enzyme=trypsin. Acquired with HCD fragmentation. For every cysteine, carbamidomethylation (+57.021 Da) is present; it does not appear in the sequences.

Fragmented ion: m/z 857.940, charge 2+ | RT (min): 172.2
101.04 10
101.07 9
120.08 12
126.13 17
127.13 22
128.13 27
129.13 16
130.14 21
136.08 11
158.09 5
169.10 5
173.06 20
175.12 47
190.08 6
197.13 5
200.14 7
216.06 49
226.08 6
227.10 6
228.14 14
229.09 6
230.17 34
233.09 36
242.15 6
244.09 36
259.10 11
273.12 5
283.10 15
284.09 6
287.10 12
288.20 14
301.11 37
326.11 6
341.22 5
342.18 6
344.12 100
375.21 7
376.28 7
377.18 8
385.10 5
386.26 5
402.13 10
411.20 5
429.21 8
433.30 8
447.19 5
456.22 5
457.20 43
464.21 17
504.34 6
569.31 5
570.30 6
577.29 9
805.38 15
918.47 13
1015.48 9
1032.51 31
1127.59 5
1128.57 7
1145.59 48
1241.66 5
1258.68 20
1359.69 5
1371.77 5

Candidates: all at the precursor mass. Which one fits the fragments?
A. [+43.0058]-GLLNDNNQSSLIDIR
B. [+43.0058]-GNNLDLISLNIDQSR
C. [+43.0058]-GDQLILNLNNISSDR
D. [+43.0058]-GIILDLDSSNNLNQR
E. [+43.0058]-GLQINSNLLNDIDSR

Choose C, [+43.0058]-GDQLILNLNNISSDR. Looking at matched b and y ions, we get 3 for A, 2 for B, 14 for C, 2 for D and 5 for E.

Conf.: 99%
Assigned peaks:
| m/z | ion |
|---|---|
| 344.12 | b3 |
| 216.06 | b2 |
| 1145.59 | y10 |
| 175.12 | y1 |
| 457.20 | b4 |
| 244.09 | internal-DQ |
| 1032.51 | y9 |
| 1258.68 | y11 |
| 464.21 | y4 |
| 805.38 | y7 |
| 228.14 | internal-LN |
| 918.47 | y8 |
| 101.04 | b1 |
| 101.07 | immonium Q |
| 1015.48 | y9-NH3 |
| 577.29 | y5 |
| 429.21 | a4 |
| 377.18 | y3 |
| 200.14 | internal-LN-CO |
| 1128.57 | y10-NH3 |
| 342.18 | internal-NLN |
| 326.11 | b3-H2O |
| 229.09 | internal-NN |
| 242.15 | internal-QL |
| 158.09 | y1-NH3 |
| 341.22 | internal-ILN |
| 1371.77 | y12 |
| 273.12 | y2-NH3 |
| 447.19 | y4-NH3 |
| 456.22 | internal-NLNN |
| 1127.59 | y10-H2O |
| 1241.66 | y11-NH3 |